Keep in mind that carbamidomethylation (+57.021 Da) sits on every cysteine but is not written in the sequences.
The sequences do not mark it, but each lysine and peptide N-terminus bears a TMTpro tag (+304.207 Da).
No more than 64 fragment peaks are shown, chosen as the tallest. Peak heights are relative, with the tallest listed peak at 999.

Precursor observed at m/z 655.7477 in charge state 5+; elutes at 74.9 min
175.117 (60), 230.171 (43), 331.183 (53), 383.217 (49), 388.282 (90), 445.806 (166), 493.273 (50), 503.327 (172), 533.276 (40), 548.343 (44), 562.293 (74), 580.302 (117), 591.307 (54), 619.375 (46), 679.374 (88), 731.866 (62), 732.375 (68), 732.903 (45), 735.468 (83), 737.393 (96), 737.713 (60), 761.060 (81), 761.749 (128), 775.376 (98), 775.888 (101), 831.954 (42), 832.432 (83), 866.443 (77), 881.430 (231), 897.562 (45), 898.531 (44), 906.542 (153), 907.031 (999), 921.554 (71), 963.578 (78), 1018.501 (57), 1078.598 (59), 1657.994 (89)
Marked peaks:
175.117: y1
383.217: y3
591.307: y5
731.866: y13++
775.376: y14++
737.393: y17+++
493.273: b2
580.302: b3
679.374: b4
881.430: b6
562.293: b3-H2O
Suggested sequence: GMSVSDLADKLSTDDLNSLIAHAHR [probable, 90%]
PTMs: only the fixed ones
Elemental formula: C127[13C]14H234N36[15N]4O46S
Theoretical neutral mass: 3273.7273 Da
Precursor error: -7.7 ppm
Cleavages seen: 10 of 24
From protein: MICOS complex subunit MIC60 (IMMT, Q16891)
Position in protein: 386-410
Protein's organism: Homo sapiens
Neutral mass: 3273.702 Da

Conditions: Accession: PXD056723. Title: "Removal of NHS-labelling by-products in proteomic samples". Organisms in this study: Homo sapiens and Bos taurus. enzyme=trypsin. How were the spectra acquired? On Orbitrap Ascend, using HCD.